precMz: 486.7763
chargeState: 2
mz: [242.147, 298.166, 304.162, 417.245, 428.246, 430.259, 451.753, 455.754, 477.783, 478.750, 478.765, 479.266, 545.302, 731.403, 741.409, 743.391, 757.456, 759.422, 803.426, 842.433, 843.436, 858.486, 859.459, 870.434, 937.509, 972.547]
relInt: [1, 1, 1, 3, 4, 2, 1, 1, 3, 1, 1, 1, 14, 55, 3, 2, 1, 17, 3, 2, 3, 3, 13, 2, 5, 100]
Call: LQK[+58.0055]QIER [favoured, 70%]
Annotated peaks: b2 at 242.147, y2 at 304.162, y3 at 417.245, b3 at 428.246, y4 at 545.302, y5 at 731.403, y6-NH3 at 842.433, y6 at 859.459, precursor at 972.547

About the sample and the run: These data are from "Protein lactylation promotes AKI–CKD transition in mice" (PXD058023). Sampled organism(s): Mus musculus. Recorded for this sample: material: kidney. Cleaved with trypsin. Run on timsTOF Pro. Fragments with a clear isotope pattern were recalculated as singly charged ions.